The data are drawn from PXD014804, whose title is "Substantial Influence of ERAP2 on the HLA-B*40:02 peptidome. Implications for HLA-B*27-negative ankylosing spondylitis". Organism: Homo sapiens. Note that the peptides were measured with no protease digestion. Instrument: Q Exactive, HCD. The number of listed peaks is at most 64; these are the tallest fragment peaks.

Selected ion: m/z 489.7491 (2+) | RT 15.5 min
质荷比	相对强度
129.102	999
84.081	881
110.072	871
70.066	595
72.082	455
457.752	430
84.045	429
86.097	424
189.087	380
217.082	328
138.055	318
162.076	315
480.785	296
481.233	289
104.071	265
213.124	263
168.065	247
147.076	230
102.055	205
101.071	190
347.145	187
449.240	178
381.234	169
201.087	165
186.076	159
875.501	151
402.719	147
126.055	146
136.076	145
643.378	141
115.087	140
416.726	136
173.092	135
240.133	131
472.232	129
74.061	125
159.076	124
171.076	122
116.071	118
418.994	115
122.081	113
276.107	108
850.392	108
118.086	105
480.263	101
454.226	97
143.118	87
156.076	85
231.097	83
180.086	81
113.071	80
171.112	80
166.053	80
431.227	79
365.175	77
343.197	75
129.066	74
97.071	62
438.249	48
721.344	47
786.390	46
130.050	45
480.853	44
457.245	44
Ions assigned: immonium K-NH3 84.081; precursor-CH4SO²⁺ 457.752; immonium E-H2O 84.045; immonium L/I 86.097; precursor-NH3²⁺ 481.233; y2 147.076; immonium E 102.055; b2-H2O 240.133; y8 850.392; y2-H2O 129.066; y7 721.344
Sequences that fit:
- KEM(ox)EKGLGA	moderate, 75%
- KEYTPFPP	very low, 5%